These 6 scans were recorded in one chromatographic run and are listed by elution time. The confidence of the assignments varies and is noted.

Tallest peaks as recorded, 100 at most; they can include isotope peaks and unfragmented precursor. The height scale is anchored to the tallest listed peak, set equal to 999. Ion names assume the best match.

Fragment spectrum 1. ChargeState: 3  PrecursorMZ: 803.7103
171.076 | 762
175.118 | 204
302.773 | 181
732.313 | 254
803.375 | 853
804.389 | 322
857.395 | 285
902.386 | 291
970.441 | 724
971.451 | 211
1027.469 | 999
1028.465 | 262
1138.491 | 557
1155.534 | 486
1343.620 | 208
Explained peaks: none
Peptide matches: no reliable match
Measured neutral mass: 2408.109 Da

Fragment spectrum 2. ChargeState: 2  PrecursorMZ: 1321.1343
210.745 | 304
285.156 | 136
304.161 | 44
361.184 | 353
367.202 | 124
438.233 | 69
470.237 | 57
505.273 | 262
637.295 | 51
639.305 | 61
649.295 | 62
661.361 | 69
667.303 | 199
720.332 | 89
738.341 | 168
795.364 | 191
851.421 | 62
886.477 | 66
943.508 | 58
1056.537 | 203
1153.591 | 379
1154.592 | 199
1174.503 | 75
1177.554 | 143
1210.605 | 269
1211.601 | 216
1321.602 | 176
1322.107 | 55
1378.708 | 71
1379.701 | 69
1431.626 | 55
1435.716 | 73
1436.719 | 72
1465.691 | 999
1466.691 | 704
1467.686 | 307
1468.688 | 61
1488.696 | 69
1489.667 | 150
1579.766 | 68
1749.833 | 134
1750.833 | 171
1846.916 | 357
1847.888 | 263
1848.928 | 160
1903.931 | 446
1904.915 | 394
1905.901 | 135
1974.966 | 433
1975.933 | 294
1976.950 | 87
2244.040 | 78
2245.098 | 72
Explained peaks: none
Peptide matches: unidentified
Measured neutral mass: 2640.254 Da

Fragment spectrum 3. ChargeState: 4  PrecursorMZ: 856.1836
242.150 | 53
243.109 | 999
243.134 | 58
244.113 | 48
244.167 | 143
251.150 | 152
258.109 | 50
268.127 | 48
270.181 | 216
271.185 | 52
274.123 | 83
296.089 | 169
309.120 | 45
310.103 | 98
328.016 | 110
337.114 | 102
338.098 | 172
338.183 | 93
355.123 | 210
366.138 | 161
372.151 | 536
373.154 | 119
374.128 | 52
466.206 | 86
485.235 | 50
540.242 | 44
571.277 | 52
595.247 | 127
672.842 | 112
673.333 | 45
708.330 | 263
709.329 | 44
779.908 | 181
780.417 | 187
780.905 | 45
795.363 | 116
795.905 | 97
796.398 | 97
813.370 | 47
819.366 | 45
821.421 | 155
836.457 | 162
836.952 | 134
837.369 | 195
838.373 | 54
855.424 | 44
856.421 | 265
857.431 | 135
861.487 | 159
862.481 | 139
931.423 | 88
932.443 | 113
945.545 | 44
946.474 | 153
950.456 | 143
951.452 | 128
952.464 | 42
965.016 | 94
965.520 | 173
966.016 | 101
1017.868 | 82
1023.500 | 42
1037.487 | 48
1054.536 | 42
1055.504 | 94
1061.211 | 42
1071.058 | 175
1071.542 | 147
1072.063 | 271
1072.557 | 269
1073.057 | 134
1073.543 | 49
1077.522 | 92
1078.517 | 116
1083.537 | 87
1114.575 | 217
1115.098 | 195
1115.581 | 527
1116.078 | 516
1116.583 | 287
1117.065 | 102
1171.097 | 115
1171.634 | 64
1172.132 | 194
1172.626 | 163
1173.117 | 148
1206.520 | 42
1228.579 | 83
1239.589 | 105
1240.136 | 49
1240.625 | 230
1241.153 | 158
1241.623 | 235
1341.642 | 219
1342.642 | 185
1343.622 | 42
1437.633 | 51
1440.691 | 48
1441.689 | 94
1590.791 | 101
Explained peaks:
338.18 y2 +YR
672.84 y12++
779.91 y14++ +TI
836.46 y15++ +I
965.02 y18++ +GSI
1071.06 y20++ +PN(deam)
1114.58 y21++ +S
243.11 b2 +NQ
372.15 b3 +E
485.24 b4 +L
540.24 b9++
1228.58 y11-NH3
355.12 b3-NH3
270.18 int. IVG
466.21 int. DNVH
244.11 b2 13C
271.19 int. IVG 13C
373.15 b3 13C
780.42 y14++ 13C
836.95 y15++ 13C
965.52 y18++ 13C
966.02 y18++ 13C2
Peptide matches: {"NQELEDNVHISPN(deam)GSIITIVGTRPSNHGTYR with an M+2 precursor": "90%"}
Calculated monoisotopic mass: 3418.6866 Da
Bonds covered: 11 of 30
Measured neutral mass: 3420.705 Da (M+2 peak)

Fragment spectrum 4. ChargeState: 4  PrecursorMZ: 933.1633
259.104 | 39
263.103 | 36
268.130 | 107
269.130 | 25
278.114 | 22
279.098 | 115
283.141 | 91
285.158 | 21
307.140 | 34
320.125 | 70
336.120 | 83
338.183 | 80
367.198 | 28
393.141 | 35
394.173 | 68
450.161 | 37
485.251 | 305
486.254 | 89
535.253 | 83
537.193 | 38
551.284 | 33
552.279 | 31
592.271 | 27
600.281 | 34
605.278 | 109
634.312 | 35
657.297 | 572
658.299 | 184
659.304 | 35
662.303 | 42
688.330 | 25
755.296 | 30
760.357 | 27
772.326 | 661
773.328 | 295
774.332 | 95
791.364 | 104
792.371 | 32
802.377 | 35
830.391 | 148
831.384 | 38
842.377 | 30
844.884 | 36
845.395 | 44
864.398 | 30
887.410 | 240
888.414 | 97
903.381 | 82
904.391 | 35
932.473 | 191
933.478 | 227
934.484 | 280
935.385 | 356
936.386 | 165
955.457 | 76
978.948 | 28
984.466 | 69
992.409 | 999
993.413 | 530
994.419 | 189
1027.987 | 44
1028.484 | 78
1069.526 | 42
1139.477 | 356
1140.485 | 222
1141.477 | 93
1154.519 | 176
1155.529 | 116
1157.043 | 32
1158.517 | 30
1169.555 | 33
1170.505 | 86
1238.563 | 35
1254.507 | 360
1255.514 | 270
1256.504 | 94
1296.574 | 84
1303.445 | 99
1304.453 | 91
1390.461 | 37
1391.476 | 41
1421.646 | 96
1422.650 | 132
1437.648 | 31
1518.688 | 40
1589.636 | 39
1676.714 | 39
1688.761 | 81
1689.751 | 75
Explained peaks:
338.18 y2 +YR
485.25 y3 +F
600.28 y4 +D
657.30 y5 +G
772.33 y6 +D
935.39 y7 +Y
992.41 y8 +G
1139.48 y9 +F
1254.51 y10 +D
283.14 b3 +GPQ
605.28 b6 +GHQ
662.30 b7 +G
830.39 b9 +PA
887.41 b10 +G
984.47 b11 +P
1154.52 b13 +P(ox)G
1421.65 b16 +PP(ox)G
1518.69 b17 +P
1688.76 b19 +P(ox)G
844.88 b19++
1027.99 b23++
1157.04 b27++
1238.56 b28++ +Y
755.30 y6-NH3
259.10 int. SGGG
263.10 int. DF
268.13 int. GPP(ox)
278.11 int. GGY
279.10 int. YD
320.13 int. DFG
336.12 int. GYD
367.20 int. P(ox)PGV
393.14 int. GGYD
535.25 int. PP(ox)GPP(ox)G
486.25 y3 13C
658.30 y5 13C
659.30 y5 13C2
773.33 y6 13C
774.33 y6 13C2
888.41 b10 13C
936.39 y7 13C
993.41 y8 13C
994.42 y8 13C2
1028.48 b23++ 13C
1140.49 y9 13C
1155.53 b13 13C
1255.51 y10 13C
1422.65 b16 13C
1689.75 b19 13C
Peptide matches: {"GPQGHQGPAGPP(ox)GPP(ox)GPP(ox)GP(ox)PGVSGGGYDFGYDGDFYR": "35%", "GPQGHQGPAGPP(ox)GP(ox)PGPP(ox)GPP(ox)GVSGGGYDFGYDGDFYR": "35%"}
Localization is not certain.
Measured neutral mass: 3728.624 Da

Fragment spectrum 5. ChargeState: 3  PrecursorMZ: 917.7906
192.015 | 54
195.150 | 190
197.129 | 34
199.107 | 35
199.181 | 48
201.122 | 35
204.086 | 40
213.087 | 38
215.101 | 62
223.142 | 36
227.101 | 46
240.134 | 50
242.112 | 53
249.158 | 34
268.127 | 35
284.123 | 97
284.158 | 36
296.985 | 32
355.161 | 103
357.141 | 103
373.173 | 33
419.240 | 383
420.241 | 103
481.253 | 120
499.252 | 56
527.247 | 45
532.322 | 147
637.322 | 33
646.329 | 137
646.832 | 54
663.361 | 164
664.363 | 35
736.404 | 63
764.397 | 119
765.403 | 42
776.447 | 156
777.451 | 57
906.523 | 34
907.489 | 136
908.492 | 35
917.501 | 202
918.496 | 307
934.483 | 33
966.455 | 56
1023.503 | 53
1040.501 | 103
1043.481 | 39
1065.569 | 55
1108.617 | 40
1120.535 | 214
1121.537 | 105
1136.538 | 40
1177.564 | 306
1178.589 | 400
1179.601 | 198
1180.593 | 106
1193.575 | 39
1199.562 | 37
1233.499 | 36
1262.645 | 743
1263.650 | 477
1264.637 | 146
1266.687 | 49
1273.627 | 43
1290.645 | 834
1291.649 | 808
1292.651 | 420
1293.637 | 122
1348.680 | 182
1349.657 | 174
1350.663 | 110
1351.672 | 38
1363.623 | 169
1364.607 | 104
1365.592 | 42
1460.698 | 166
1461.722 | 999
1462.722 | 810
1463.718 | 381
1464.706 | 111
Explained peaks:
419.24 y3 +PFR
532.32 y4 +L
663.36 y5 +M
776.45 y6 +L
907.49 y7 +M
1065.57 y9 +GT
1178.59 y10 +P(ox)
646.33 y11++ +P(ox)
1348.68 y12 +G
1461.72 y13 +P(ox)
268.13 b3 +GPP(ox)
481.25 b5 +GR
764.40 b8 +P(ox)GL
934.48 b10 +P(ox)G
1120.54 b12 +AD
1177.56 b13 +G
1290.65 b14 +L
1460.70 b16 +P(ox)G
1273.63 b14-NH3
637.32 b14-NH3++
240.13 a3
736.40 a8
1262.65 a14
199.11 int. P(ox)P(ox)-CO
227.10 int. P(ox)P(ox)
242.11 int. P(ox)GA
284.12 int. P(ox)GP(ox)
284.16 int. P(ox)GL
357.14 int. P(ox)GAD
527.25 int. P(ox)GADGL
420.24 y3 13C
646.83 y11++ 13C
664.36 y5 13C
765.40 b8 13C
777.45 y6 13C
908.49 y7 13C
1121.54 b12 13C
1179.60 y10 13C
1263.65 a14 13C
1291.65 b14 13C
1292.65 b14 13C2
1462.72 y13 13C
1463.72 y13 13C2
Peptide matches: {"GPP(ox)GRP(ox)GLP(ox)GADGLP(ox)GP(ox)P(ox)GTMLMLPFR": "70%"}
Measured neutral mass: 2750.350 Da

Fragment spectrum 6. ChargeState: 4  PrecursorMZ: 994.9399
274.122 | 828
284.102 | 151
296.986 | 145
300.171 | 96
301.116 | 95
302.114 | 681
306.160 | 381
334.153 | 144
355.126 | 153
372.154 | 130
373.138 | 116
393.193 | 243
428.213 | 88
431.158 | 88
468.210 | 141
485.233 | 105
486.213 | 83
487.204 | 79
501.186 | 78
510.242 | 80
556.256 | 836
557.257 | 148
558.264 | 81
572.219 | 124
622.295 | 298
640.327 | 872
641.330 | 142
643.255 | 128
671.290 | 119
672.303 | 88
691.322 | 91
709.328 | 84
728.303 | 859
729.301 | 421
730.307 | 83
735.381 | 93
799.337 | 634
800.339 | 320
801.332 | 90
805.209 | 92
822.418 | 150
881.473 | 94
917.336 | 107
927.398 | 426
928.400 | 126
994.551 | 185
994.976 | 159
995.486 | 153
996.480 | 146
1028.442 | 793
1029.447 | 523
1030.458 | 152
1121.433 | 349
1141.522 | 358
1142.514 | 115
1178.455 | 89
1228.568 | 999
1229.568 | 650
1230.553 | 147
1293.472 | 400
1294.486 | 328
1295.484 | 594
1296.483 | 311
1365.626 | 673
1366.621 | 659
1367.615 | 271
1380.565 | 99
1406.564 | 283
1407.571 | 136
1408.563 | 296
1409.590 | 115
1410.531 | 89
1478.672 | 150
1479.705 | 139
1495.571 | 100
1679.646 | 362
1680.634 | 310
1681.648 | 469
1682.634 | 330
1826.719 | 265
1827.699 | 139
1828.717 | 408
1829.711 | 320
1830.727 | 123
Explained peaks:
306.16 y2 +MR
393.19 y3 +S
556.26 y4 +Y
671.29 y5 +D
728.30 y6 +G
799.34 y7 +A
927.40 y8 +Q
1028.44 y9 +T
1141.52 y10 +L
1228.57 y11 +S
1365.63 y12 +H
302.11 b2 +DW
431.16 b3 +E
917.34 b7
1121.43 b9 +GF
1178.46 b10 +G
1293.47 b11 +N(deam)
1406.56 b12 +I
1679.65 b15 +SGE
1826.72 b16 +F
284.10 b2-H2O
274.12 a2
300.17 int. WL
301.12 int. GNE
334.15 int. FW
372.15 int. GNEA
428.21 int. NEAL
557.26 y4 13C
558.26 y4 13C2
729.30 y6 13C
730.31 y6 13C2
800.34 y7 13C
928.40 y8 13C
1029.45 y9 13C
1030.46 y9 13C2
1229.57 y11 13C
1294.49 b11 13C
1295.48 b11 13C2
1296.48 b11 13C3
1366.62 y12 13C
1367.62 y12 13C2
1407.57 b12 13C
1408.56 b12 13C2
Peptide matches: {"DWEDYAHGFGN(deam)ISGEFWLGNEALHSLTQAGDYSMR with an M+2 precursor": "90%"}
Calculated monoisotopic mass: 3973.7278 Da
Bonds covered: 20 of 34
Measured neutral mass: 3975.730 Da (M+2 peak)

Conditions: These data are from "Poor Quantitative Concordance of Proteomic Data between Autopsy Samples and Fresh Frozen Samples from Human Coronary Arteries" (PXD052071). The origin of the sample is Homo sapiens. Sample conditions: material: left anterior descending coronary artery, proximal segment. The peptides come from proteins digested with trypsin. How were the spectra acquired? On Q Exactive HF, using HCD.